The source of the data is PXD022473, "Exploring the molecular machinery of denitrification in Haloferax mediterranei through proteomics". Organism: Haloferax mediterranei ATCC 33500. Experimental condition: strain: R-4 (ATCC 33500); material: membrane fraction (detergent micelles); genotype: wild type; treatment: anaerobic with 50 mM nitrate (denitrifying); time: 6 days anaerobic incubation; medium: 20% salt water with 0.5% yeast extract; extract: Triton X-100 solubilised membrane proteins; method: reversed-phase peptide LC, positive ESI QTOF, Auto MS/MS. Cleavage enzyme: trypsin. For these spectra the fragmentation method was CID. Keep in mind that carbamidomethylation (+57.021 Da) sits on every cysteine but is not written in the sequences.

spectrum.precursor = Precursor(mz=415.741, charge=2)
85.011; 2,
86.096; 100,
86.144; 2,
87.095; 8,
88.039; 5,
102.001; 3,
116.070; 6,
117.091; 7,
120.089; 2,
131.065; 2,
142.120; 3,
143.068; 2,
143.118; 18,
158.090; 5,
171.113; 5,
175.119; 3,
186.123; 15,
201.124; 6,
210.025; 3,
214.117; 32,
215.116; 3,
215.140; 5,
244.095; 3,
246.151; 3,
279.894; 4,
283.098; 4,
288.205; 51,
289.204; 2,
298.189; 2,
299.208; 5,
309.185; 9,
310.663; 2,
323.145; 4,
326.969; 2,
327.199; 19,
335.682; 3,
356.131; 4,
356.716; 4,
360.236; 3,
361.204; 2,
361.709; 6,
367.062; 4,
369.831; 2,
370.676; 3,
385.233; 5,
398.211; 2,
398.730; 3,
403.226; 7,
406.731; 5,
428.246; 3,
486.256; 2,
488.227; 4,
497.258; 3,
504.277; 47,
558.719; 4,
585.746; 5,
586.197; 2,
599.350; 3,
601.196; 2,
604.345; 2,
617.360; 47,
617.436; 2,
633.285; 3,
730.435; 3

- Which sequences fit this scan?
  [+43.0058]-GLLTDLR
Certainty: probable
Also possible: none in contention

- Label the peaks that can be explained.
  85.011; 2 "?",
86.096; 100 "imm L/I",
86.144; 2 "?",
87.095; 8 "?",
88.039; 5 "imm D",
102.001; 3 "?",
116.070; 6 "?",
117.091; 7 "?",
120.089; 2 "?",
131.065; 2 "?",
142.120; 3 "?",
143.068; 2 "?",
143.118; 18 "?",
158.090; 5 "y1-NH3",
171.113; 5 "?",
175.119; 3 "y1",
186.123; 15 "a2",
201.124; 6 "?",
210.025; 3 "?",
214.117; 32 "b2",
215.116; 3 "?",
215.140; 5 "?",
244.095; 3 "?",
246.151; 3 "?",
279.894; 4 "?",
283.098; 4 "?",
288.205; 51 "y2",
289.204; 2 "?",
298.189; 2 "?",
299.208; 5 "a3",
309.185; 9 "y5++",
310.663; 2 "?",
323.145; 4 "?",
326.969; 2 "?",
327.199; 19 "b3",
335.682; 3 "?",
356.131; 4 "?",
356.716; 4 "y6-H2O++",
360.236; 3 "?",
361.204; 2 "?",
361.709; 6 "?",
367.062; 4 "?",
369.831; 2 "?",
370.676; 3 "?",
385.233; 5 "?",
398.211; 2 "?",
398.730; 3 "?",
403.226; 7 "y3",
406.731; 5 "prec-H2O++",
428.246; 3 "b4",
486.256; 2 "?",
488.227; 4 "?",
497.258; 3 "?",
504.277; 47 "y4",
558.719; 4 "?",
585.746; 5 "?",
586.197; 2 "?",
599.350; 3 "y5-H2O",
601.196; 2 "?",
604.345; 2 "?",
617.360; 47 "y5",
617.436; 2 "?",
633.285; 3 "?",
730.435; 3 "y6"

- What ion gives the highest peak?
  m/z 86.096 is identified as imm L/I, representing the immonium ion of leucine or isoleucine.